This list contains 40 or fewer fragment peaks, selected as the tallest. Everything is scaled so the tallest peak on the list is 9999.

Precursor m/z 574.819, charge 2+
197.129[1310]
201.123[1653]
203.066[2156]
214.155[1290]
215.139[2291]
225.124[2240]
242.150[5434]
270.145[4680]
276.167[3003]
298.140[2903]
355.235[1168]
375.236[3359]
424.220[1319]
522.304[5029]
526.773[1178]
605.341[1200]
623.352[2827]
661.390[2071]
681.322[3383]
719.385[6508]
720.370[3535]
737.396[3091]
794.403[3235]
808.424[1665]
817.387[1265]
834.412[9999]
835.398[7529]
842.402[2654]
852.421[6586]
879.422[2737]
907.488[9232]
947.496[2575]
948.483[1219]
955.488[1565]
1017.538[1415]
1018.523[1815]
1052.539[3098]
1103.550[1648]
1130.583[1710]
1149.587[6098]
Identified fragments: {"214.155": "a2", "225.124": "b2-NH3", "242.150": "b2", "355.235": "b3", "424.220": "y3", "681.322": "y5", "794.403": "y6", "907.488": "y7", "1017.538": "y8-H2O", "1018.523": "y8-NH3"}
Leading candidate: LQLIEQYNK (confidence 0.99)
Molecular formula: C52H85N13O16; Monoisotopic mass: 1147.6237 Da; Matched intensity: 24%; Protein: Transcription initiation factor TFIID subunit 11 (TAF11, Q04226); Position in protein: 282-290; Taxon: Saccharomyces cerevisiae; Order taken from the database: L1-Q2, E5-Q6, Y7-K9

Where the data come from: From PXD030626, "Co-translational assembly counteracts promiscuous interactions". The sample was sourced from Saccharomyces cerevisiae. Experimental condition: material: affinity pull-down eluate. Protein digestion was performed with trypsin. What were the spectra measured on? Orbitrap Fusion Lumos. Fragments with a clear isotope pattern were recalculated as singly charged ions.